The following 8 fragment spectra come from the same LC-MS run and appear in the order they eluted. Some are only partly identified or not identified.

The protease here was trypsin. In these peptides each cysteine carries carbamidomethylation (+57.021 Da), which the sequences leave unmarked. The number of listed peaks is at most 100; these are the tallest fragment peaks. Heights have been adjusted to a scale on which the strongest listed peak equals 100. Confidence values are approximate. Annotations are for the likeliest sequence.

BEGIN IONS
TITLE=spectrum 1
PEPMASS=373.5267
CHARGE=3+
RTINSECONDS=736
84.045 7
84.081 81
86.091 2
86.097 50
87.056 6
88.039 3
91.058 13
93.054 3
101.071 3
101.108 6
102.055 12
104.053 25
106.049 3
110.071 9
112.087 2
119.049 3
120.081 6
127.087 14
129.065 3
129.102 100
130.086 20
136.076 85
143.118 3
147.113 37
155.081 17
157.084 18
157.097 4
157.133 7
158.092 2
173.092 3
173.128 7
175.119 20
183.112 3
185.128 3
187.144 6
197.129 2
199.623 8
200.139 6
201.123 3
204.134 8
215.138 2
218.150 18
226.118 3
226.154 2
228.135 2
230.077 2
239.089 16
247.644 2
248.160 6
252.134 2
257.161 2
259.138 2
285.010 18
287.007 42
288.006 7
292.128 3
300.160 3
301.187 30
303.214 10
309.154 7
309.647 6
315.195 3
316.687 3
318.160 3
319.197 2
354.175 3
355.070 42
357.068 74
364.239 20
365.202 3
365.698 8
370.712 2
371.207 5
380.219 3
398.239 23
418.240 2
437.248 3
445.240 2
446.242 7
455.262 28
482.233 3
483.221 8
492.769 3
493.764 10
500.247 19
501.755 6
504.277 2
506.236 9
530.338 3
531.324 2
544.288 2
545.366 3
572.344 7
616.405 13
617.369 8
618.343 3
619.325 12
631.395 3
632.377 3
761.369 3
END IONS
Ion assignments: [(129.102, "y1-H2O"), (136.076, "immonium Y"), (84.081, "immonium K-NH3"), (147.113, "y1"), (301.187, "y3"), (455.262, "y5"), (398.239, "y4"), (130.086, "y1-NH3"), (500.247, "b4"), (102.055, "immonium E"), (204.134, "y2"), (199.623, "y4++"), (483.221, "b4-NH3"), (84.045, "immonium E-H2O"), (309.154, "int. GPPG"), (87.056, "immonium N"), (101.108, "a1"), (120.081, "b2-H2O++"), (371.207, "b3"), (482.233, "b4-H2O"), (101.071, "immonium Q"), (354.175, "b3-NH3"), (228.135, "y5++"), (252.134, "int. GPP"), (257.161, "b2")]
Proposed sequence: KQNEYGPPGK picked at isotope +1
Estimated confidence: 0.99

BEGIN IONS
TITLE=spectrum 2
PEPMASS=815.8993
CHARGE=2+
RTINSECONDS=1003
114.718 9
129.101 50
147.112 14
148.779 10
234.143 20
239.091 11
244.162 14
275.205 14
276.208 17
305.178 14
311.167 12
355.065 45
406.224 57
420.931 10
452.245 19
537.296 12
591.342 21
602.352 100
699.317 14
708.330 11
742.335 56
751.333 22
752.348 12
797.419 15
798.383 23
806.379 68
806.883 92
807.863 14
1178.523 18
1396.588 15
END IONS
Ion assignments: [(806.883, "parent-NH3++"), (806.379, "parent-H2O++"), (742.335, "b13++"), (129.101, "y1-H2O"), (234.143, "y2"), (452.245, "y4"), (1178.523, "b10"), (147.112, "y1"), (752.348, "y7")]
Proposed sequence: YRAEETKNGEAFSK picked at isotope +1
Estimated confidence: 0.85

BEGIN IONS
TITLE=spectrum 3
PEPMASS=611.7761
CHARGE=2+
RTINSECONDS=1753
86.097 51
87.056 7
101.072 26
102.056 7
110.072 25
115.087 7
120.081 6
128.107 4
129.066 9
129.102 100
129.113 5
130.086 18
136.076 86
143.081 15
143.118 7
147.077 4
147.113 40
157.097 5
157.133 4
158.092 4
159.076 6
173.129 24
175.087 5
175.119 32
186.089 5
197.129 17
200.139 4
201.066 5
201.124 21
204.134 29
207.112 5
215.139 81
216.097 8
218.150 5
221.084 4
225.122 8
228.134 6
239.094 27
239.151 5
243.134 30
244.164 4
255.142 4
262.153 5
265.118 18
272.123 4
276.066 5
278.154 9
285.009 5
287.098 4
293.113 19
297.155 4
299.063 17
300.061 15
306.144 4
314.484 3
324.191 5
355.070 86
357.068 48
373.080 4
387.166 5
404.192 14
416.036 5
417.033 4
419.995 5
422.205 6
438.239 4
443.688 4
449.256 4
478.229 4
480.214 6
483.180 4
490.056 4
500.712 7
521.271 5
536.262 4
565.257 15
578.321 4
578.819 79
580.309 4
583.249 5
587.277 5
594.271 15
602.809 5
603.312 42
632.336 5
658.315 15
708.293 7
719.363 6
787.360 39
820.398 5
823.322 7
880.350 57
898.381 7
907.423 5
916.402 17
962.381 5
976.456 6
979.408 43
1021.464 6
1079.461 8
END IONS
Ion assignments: [(129.102, "y1-H2O"), (215.139, "a2"), (880.350, "y8"), (86.097, "immonium L/I"), (979.408, "y9"), (147.113, "y1"), (243.134, "b2"), (130.086, "y1-NH3"), (278.154, "y2"), (225.122, "b2-H2O"), (102.056, "a1"), (708.293, "y6"), (823.322, "y7"), (87.056, "immonium N"), (480.214, "y4"), (962.381, "y9-NH3"), (324.191, "b3-H2O"), (272.123, "int. VGD"), (287.098, "int. GDN")]
Proposed sequence: EIVGDNNSDMK picked at isotope +1
Estimated confidence: 0.99

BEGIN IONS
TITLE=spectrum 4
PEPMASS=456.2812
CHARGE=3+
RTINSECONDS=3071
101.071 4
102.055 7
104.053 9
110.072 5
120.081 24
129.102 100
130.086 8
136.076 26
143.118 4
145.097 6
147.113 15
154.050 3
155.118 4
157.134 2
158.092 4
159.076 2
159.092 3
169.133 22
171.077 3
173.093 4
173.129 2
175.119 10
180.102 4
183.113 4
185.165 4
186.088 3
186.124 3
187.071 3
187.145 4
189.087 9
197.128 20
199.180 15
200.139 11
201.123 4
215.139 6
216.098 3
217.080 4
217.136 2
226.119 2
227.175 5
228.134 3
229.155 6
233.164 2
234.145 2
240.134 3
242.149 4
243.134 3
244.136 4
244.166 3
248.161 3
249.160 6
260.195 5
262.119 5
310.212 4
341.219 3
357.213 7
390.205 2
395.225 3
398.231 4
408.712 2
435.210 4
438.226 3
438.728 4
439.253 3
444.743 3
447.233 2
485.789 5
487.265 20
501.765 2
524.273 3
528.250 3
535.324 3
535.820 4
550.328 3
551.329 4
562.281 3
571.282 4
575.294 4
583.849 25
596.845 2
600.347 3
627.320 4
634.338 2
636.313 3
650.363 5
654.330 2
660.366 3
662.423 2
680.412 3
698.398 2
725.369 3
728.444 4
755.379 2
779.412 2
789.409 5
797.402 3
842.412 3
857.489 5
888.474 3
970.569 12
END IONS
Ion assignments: [(129.102, "y1-H2O"), (583.849, "y10++"), (487.265, "y4"), (147.113, "y1"), (970.569, "y8"), (200.139, "b2"), (130.086, "y1-NH3"), (102.055, "immonium E"), (857.489, "y7"), (485.789, "y8++"), (183.113, "b2-NH3"), (244.136, "y4++"), (728.444, "y6"), (600.347, "y5"), (535.324, "y9++"), (159.092, "immonium W")]
Proposed sequence: AKPVIEKLPGWK picked at isotope +1
Estimated confidence: 0.99

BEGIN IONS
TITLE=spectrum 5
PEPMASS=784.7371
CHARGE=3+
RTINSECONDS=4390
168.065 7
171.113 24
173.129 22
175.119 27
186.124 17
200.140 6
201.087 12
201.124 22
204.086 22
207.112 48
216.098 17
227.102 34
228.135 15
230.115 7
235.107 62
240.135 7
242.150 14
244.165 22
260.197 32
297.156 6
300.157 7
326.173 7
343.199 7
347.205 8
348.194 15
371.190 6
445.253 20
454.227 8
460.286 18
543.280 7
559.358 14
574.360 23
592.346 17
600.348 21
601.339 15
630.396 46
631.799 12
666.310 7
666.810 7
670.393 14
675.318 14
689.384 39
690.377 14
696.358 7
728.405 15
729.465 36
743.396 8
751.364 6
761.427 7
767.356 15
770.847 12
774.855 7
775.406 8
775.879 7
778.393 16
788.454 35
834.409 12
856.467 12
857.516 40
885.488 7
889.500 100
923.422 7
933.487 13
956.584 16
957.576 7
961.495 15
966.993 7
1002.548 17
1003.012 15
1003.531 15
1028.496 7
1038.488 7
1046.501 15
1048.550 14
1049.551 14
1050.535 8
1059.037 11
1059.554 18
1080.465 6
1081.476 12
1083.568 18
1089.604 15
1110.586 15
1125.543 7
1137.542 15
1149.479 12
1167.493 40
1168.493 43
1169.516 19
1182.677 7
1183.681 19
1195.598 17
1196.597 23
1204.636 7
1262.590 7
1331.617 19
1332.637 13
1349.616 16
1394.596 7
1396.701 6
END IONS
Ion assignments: [(889.500, "y8"), (235.107, "b2"), (207.112, "a2"), (689.384, "y6"), (788.454, "y7"), (260.197, "y2"), (574.360, "y5"), (445.253, "y8++"), (1331.617, "b13-H2O"), (778.393, "parent-H2O+++"), (1349.616, "b13"), (1046.501, "b20++"), (348.194, "b3"), (1089.604, "y10"), (961.495, "b9"), (675.318, "b13++"), (631.799, "b12++"), (1059.037, "y20++"), (743.396, "b7-H2O"), (1050.535, "y20-NH3++"), (966.993, "y18++"), (761.427, "b7"), (300.157, "int. LAD"), (1262.590, "b12"), (1204.636, "y11"), (343.199, "int. DKV"), (666.810, "b13-NH3++"), (666.310, "b13-H2O++"), (371.190, "int. ALAD")]
Proposed sequence: YALADKVEAGEDSITVDGKEIK picked at isotope +1
Estimated confidence: 0.99

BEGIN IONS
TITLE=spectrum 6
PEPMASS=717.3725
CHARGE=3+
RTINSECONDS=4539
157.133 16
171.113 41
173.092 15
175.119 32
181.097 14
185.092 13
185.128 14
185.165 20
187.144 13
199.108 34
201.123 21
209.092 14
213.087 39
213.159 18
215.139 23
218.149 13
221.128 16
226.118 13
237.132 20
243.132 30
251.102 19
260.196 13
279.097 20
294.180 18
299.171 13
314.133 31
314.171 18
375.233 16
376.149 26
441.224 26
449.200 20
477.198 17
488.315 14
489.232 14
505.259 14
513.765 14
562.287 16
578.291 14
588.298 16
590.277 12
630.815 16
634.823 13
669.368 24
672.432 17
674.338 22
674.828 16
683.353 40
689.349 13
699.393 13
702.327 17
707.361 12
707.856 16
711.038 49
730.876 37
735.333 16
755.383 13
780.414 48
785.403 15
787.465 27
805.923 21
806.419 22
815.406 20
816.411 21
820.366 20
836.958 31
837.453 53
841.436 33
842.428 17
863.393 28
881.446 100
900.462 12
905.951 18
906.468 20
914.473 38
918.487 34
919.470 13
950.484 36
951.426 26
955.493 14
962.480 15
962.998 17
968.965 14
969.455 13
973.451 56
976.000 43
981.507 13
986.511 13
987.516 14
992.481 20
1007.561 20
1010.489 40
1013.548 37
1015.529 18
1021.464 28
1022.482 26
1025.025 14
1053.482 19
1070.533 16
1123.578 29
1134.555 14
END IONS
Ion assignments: [(914.473, "b8"), (1013.548, "b9"), (863.393, "y9"), (1021.464, "y11"), (201.123, "y2-NH3"), (816.411, "b7 M+1"), (992.481, "b20-NH3++"), (815.406, "b7"), (237.132, "b4++"), (702.327, "b6"), (1134.555, "y12"), (218.149, "y2")]
Proposed sequence: KCIANDIVVIASGCSAQAAAK picked at isotope +3
Estimated confidence: 0.50

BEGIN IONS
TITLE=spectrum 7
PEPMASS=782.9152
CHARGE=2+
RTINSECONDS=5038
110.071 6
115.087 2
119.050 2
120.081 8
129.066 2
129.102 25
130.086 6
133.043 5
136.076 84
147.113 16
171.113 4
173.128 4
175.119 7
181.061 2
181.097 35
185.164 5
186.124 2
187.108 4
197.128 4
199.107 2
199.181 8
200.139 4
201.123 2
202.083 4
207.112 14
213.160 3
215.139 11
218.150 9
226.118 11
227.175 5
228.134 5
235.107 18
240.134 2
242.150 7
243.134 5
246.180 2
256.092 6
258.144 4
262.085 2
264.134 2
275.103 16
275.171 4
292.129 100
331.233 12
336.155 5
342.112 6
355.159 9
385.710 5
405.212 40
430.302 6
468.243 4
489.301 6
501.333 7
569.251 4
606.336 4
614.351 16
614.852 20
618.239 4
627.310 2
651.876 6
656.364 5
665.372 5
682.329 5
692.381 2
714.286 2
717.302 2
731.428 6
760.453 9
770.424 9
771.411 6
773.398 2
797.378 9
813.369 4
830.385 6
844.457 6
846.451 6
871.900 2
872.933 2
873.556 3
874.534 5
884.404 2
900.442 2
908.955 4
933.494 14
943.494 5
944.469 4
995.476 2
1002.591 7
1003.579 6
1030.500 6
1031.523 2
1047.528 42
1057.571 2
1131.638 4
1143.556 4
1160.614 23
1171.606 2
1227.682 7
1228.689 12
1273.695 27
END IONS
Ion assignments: [(292.129, "b2"), (136.076, "immonium Y"), (1047.528, "y10"), (405.212, "b3"), (1273.695, "y12"), (129.102, "y1-H2O"), (1160.614, "y11"), (275.103, "b2-NH3"), (147.113, "y1"), (933.494, "y9"), (331.233, "y3"), (218.150, "y2"), (199.181, "int. LI-CO"), (501.333, "y5"), (242.150, "int. QL"), (430.302, "y4"), (130.086, "y1-NH3"), (846.451, "y8"), (1030.500, "y10-NH3"), (731.428, "y7"), (228.134, "int. IN"), (227.175, "int. LI"), (185.164, "int. VL-CO"), (202.083, "int. NS"), (171.113, "int. AV"), (200.139, "y2-H2O"), (213.160, "int. VL"), (264.134, "a2"), (692.381, "y13-H2O++"), (201.123, "y2-NH3")]
Proposed sequence: YQLINSDSE[Methyl]AVLAK
Estimated confidence: 0.85

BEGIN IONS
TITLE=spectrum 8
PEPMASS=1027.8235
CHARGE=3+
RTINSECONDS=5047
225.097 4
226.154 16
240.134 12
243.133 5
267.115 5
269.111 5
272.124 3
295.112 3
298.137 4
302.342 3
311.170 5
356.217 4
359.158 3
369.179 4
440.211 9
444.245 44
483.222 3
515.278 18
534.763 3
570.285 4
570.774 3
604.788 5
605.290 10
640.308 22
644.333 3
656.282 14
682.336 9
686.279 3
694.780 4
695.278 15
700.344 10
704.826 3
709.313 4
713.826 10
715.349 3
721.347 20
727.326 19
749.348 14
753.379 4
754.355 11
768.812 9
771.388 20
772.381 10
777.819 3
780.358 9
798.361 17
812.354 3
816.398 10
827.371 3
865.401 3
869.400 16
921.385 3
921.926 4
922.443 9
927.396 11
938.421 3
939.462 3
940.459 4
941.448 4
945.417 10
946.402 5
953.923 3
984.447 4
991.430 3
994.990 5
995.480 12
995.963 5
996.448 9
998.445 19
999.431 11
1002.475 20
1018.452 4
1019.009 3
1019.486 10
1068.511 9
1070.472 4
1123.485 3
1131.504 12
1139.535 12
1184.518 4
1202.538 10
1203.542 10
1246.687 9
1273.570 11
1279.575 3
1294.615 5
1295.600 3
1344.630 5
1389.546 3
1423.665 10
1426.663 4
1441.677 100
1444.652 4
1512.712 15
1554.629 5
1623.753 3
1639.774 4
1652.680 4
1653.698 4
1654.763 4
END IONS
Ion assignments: [(1441.677, "y15"), (444.245, "y4"), (771.388, "b7"), (1002.475, "y10"), (721.347, "y15++"), (998.445, "y22-NH3++"), (515.278, "y5"), (226.154, "int. PK"), (1512.712, "y16"), (240.134, "int. APA"), (1139.535, "b11"), (1131.504, "y11"), (1273.570, "y13"), (754.355, "b7-NH3"), (1203.542, "y12 M+1"), (1202.538, "y12"), (700.344, "b6"), (816.398, "y8"), (1423.665, "y15-H2O"), (440.211, "int. PAAAE"), (682.336, "b6-H2O"), (922.443, "b9-NH3"), (1068.511, "b10"), (243.133, "b2"), (1344.630, "y14"), (311.170, "int. AAAP"), (298.137, "int. EAP"), (356.217, "b3"), (1426.663, "b14"), (1639.774, "b17"), (1654.763, "y18"), (984.447, "y10-H2O"), (753.379, "b7-H2O"), (940.459, "b9 M+1"), (939.462, "b9"), (644.333, "y6"), (715.349, "y7"), (272.124, "int. AEA")]
Proposed sequence: ELLTNEAPAEASAEAAAPAAAEGETAEAPKAE picked at isotope +1
Estimated confidence: 0.98